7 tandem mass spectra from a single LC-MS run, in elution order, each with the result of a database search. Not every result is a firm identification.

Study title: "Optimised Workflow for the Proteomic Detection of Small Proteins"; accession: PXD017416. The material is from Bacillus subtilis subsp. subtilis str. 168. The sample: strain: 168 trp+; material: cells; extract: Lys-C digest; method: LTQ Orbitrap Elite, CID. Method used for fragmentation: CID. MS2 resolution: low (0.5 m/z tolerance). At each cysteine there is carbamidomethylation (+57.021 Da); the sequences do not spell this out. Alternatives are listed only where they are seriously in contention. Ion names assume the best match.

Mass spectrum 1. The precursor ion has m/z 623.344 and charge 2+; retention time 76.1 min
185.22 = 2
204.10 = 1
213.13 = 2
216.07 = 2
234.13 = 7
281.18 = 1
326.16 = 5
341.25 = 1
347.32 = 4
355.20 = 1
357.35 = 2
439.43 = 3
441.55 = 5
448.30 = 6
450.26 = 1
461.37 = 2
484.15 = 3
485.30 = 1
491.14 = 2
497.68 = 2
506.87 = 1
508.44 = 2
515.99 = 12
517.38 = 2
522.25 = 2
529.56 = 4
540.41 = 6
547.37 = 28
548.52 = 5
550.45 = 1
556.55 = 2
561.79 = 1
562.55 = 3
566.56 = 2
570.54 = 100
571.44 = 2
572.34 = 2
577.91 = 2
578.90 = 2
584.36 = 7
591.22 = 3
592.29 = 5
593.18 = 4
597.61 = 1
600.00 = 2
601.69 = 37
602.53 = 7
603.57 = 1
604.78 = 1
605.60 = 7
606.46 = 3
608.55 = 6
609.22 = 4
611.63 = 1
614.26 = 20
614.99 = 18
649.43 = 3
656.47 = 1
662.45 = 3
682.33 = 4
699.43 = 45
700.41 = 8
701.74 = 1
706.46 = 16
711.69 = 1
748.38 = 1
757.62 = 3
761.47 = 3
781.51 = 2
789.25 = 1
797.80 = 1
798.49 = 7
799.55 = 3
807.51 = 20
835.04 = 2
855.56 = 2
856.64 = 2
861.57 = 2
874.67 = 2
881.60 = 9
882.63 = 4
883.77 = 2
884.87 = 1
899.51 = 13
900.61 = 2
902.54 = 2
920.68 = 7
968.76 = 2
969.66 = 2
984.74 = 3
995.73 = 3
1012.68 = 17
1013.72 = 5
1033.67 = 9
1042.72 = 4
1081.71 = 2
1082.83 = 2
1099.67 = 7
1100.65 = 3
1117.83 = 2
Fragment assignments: 234.13 (y2 +SK), 347.32 (y3 +L), 448.30 (y4 +T), 547.37 (y5 +V), 662.45 (y6 +D), 761.47 (y7 +V), 515.99 (y9^2 +RI), 216.07 (b2 +[Carbamyl]-GD), 584.36 (b5 +RIV), 699.43 (b6 +D), 798.49 (b7 +V), 899.51 (b8 +T), 1099.67 (b10 +LS), 682.33 (b6-17), 881.60 (b8-18), 1012.68 (b9 or y9-18), 614.26 (parent-18^2), 548.52 (y5 13C), 700.41 (b6 13C), 799.55 (b7 13C), 882.63 (b8-18 13C), 900.61 (b8 13C), 1100.65 (b10 13C)
Assignment: [Carbamyl]-GDRIVDVTLSK
Confidence: 80%

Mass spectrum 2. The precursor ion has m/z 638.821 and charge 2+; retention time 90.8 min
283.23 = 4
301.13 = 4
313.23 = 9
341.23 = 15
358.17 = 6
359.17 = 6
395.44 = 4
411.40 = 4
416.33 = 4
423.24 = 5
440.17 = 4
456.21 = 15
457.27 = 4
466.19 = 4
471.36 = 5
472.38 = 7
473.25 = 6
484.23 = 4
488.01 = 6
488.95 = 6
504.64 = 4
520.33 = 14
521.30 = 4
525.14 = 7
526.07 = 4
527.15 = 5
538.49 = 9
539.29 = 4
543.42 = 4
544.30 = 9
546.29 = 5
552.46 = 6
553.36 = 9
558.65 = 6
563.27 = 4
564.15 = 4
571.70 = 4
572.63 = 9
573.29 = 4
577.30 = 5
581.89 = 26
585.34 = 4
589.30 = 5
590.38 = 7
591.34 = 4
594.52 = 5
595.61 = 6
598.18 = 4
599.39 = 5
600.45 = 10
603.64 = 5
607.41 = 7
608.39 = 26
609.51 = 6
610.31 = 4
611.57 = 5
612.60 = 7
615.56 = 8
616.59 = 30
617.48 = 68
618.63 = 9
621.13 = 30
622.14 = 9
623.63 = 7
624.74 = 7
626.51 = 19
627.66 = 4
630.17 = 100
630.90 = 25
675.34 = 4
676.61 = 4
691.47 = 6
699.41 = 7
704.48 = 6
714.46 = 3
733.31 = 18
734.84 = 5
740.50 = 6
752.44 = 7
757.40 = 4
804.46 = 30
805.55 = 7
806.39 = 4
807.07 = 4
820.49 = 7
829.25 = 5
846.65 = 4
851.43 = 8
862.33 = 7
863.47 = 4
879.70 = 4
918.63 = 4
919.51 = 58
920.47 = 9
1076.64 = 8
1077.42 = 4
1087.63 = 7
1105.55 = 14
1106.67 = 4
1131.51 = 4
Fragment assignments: 423.24 (y3 +FEK), 520.33 (y4 +P), 733.31 (y6 +VN), 804.46 (y7 +A), 919.51 (y8 +D), 1105.55 (y9 +W), 553.36 (y9^2), 544.30 (b4), 757.40 (b6 +VN), 1087.63 (y9-18), 341.23 (b2-17), 456.21 (b3-17), 630.17 (parent-18^2), 457.27 (b3-17 13C), 521.30 (y4 13C), 805.55 (y7 13C), 920.47 (y8 13C), 1106.67 (y9 13C)
Assignment: K[Carbamyl]WDAVNPFEK
Confidence: 45%
Close rivals: [Carbamyl]-KWDAVNPFEK (45%)

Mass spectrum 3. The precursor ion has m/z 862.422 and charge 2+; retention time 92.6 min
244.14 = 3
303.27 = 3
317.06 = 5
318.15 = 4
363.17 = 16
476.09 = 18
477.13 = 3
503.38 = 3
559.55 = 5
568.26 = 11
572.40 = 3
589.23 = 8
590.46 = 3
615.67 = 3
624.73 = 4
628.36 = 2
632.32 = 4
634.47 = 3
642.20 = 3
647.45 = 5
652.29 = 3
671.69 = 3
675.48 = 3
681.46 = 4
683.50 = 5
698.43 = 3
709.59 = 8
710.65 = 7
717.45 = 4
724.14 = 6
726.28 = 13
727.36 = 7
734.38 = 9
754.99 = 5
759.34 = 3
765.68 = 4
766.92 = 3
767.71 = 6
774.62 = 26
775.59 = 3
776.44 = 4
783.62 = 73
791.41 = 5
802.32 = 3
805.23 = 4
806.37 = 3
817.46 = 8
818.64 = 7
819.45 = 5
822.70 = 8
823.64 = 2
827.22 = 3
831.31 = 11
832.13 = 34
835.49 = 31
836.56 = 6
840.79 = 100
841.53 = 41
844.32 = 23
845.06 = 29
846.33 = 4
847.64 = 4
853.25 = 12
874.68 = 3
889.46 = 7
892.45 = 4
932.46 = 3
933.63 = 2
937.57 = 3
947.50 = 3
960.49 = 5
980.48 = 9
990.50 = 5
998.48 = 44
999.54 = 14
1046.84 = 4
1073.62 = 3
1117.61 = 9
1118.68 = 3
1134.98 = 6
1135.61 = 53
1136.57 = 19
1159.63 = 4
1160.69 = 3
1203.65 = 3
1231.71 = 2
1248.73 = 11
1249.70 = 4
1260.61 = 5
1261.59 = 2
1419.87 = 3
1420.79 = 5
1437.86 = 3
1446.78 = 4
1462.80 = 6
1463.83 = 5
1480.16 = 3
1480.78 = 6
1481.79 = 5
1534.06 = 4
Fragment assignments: 244.14 (y2 +PK), 503.38 (y5 +TGT), 647.45 (y7 +GS), 734.38 (y8 +S), 835.49 (y9 +T), 998.48 (y10 +Y), 1135.61 (y11 +H), 1248.73 (y12 +L), 783.62 (y15^2 +GFL), 363.17 (b3 +[Carbamyl]-DGF), 476.09 (b4 +L), 589.23 (b5 +L), 726.28 (b6 +H), 889.46 (b7 +Y), 990.50 (b8 +T), 1480.78 (b14), 817.46 (y9-18), 980.48 (y10-18), 1117.61 (y11-18), 774.62 (y15-18^2), 1203.65 (b11-18), 1462.80 (b14-18), 698.43 (a6), 568.26 (y11^2 or b10^2), 853.25 (parent-18^2), 477.13 (b4 13C), 727.36 (b6 13C), 836.56 (y9 13C), 999.54 (y10 13C), 1118.68 (y11-18 13C), 1136.57 (y11 13C), 1249.70 (y12 13C), 1463.83 (b14-18 13C), 1481.79 (b14 13C)
Assignment: [Carbamyl]-DGFLLHYTSGSTGTPK
Confidence: 85%
Elemental formula: C76H114N20O26 | Share of listed intensity explained: 49% | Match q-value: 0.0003

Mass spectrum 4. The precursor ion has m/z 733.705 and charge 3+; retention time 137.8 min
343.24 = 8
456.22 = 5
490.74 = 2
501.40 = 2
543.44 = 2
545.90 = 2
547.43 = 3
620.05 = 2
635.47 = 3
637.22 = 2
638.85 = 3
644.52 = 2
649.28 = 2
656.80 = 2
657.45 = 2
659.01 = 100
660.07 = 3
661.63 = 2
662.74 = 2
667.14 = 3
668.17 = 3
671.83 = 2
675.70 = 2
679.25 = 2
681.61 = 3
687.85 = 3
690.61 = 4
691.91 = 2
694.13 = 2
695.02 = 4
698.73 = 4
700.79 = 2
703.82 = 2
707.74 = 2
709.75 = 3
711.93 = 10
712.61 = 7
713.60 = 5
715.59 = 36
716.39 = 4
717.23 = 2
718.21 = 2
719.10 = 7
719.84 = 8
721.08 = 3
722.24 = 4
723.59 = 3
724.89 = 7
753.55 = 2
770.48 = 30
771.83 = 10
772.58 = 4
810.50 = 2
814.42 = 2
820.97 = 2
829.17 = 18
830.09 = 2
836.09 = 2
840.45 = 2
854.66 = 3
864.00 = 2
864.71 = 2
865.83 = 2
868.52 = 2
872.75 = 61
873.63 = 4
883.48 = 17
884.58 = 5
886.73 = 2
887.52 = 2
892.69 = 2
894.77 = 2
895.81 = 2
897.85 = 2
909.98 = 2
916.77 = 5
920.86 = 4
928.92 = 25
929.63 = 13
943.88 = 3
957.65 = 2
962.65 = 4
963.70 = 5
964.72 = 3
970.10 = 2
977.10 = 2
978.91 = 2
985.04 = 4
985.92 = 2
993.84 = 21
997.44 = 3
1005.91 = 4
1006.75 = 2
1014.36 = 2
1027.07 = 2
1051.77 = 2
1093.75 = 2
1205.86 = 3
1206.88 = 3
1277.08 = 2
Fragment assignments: 659.01 (y10^2), 715.59 (y11^2 +L), 771.83 (y12^2 +L), 829.17 (y13^2 +N), 872.75 (y14^2 +S), 928.92 (y15^2 +I), 993.84 (y16^2 +E), 343.24 (b3 +[Carbamyl]-GIE), 456.22 (b4 +I), 543.44 (b5 +S), 770.48 (b7 +NL), 883.48 (b8 +L), 884.58 (b8 13C)
Assignment: [Carbamyl]-GIEISNLLPEQRMQERGW
Confidence: 90%
Elemental formula: C94H151N29O30S | Share of listed intensity explained: 57% | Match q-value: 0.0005

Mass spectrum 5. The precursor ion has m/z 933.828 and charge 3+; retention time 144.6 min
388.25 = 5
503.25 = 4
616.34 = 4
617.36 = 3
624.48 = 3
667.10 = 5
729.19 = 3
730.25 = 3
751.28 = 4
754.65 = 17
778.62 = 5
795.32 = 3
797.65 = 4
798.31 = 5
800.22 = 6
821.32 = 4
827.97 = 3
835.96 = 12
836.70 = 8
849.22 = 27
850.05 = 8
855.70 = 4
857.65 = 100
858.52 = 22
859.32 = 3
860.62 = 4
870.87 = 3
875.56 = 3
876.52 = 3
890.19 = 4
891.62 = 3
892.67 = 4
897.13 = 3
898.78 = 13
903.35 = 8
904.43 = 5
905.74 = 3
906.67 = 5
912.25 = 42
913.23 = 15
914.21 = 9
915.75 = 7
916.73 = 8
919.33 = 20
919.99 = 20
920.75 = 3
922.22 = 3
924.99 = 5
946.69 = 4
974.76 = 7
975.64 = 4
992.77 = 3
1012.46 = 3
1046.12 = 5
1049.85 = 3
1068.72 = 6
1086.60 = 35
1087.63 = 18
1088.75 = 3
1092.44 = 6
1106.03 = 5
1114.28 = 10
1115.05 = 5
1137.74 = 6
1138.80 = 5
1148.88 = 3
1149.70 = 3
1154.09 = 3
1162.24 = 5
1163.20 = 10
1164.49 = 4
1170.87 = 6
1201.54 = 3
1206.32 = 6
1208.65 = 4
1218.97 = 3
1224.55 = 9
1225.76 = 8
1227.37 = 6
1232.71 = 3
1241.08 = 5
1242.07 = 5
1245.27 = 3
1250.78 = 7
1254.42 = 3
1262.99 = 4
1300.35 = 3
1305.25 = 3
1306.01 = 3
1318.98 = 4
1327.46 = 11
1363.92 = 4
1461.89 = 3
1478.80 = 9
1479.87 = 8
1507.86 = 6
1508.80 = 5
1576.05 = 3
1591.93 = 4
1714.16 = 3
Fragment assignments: none made
Assignment: unknown

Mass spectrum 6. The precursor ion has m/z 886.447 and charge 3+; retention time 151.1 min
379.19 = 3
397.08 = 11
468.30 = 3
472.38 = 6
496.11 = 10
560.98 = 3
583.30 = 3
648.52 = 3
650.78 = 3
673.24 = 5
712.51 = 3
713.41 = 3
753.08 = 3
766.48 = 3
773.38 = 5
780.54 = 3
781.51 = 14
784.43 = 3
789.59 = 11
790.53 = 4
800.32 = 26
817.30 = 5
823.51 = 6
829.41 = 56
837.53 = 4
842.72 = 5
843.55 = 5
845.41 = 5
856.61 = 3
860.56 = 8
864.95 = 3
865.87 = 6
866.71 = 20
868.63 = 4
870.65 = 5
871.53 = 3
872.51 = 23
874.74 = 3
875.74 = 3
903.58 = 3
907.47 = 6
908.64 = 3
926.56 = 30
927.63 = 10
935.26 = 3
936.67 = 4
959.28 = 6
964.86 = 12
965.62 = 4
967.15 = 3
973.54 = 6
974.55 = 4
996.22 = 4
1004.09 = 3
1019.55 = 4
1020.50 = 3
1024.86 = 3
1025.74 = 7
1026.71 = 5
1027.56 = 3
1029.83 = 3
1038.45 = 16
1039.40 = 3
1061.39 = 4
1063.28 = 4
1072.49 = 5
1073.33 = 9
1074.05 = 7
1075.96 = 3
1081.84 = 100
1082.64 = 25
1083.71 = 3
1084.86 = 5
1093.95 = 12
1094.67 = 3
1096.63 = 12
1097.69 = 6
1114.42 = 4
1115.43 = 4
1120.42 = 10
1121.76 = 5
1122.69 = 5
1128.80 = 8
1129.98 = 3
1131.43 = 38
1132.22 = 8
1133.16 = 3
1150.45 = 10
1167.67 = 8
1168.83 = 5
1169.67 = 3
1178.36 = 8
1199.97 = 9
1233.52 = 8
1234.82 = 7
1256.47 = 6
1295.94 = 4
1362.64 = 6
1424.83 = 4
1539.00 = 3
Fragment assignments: 472.38 (y4), 789.59 (y7 +STE), 926.56 (y8 +H), 1025.74 (y9 +V), 1096.63 (y10 +A), 1167.67 (y11 +A), 648.52 (y12^2 +Q), 1424.83 (y13 +E), 964.86 (y17^2), 1038.45 (y18^2 +F), 1081.84 (y19^2 +S), 1131.43 (y20^2 +V), 829.41 (y22^3 +SH), 397.08 (b3 +[Carbamyl]-ESH), 496.11 (b4 +V), 845.41 (b7 +SFD), 973.54 (b8 +Q), 1120.42 (b9 +F), 1233.52 (b10 +L), 1362.64 (b11 +E), 781.51 (b13^2 +QA), 866.71 (b15^2 +AV), 1093.95 (b19^2), 1150.45 (b20^2 +L), 800.32 (y21^3 or b21^3), 1199.97 (y21^2 or b21^2), 790.53 (y7 13C), 927.63 (y8 13C), 974.55 (b8 13C), 1026.71 (y9 13C), 1097.69 (y10 13C), 1168.83 (y11 13C)
Assignment: [Carbamyl]-ESHVSFDQFLEQAAVHSTELVLK
Confidence: 80%

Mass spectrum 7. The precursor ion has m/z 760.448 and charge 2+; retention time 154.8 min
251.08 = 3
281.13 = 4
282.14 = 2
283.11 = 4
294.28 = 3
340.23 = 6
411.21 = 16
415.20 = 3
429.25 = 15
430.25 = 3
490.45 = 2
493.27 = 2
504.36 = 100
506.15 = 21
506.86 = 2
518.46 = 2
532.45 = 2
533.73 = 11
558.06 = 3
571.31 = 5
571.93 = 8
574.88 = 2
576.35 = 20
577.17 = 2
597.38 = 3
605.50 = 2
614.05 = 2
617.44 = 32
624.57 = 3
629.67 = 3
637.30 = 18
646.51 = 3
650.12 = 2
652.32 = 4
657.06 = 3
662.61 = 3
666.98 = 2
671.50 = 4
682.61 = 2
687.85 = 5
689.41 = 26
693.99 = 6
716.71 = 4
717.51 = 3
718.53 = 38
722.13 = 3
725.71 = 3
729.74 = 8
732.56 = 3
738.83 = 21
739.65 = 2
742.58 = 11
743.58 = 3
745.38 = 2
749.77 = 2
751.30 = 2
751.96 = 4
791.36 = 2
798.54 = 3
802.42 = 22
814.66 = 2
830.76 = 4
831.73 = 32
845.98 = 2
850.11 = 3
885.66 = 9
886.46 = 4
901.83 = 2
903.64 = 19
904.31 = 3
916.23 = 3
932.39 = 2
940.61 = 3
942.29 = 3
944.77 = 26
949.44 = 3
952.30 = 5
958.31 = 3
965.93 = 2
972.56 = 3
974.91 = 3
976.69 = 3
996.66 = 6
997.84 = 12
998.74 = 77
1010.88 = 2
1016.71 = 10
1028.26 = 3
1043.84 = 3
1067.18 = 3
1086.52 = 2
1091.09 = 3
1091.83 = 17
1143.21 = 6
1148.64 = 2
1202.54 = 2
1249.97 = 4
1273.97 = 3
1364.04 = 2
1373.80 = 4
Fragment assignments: 294.28 (y2 +FK), 504.36 (y4 +PI), 617.44 (y5 +I), 718.53 (y6 +T), 831.73 (y7 +I), 944.77 (y8 +I), 1091.83 (y9 +F), 429.25 (b4), 576.35 (b5 +F), 689.41 (b6 +I), 802.42 (b7 +I), 903.64 (b8 +T), 1016.71 (b9 +I), 1373.80 (b12 +PIF), 340.23 (b3-18), 411.21 (b4-18), 671.50 (b6-18), 885.66 (b8-18), 998.74 (b9-18), 430.25 (b4 13C), 577.17 (b5 13C)
Assignment: [Carbamyl]-INSAFIITIPIFK
Confidence: 90%
Elemental formula: C74H118N16O18 | Share of listed intensity explained: 60% | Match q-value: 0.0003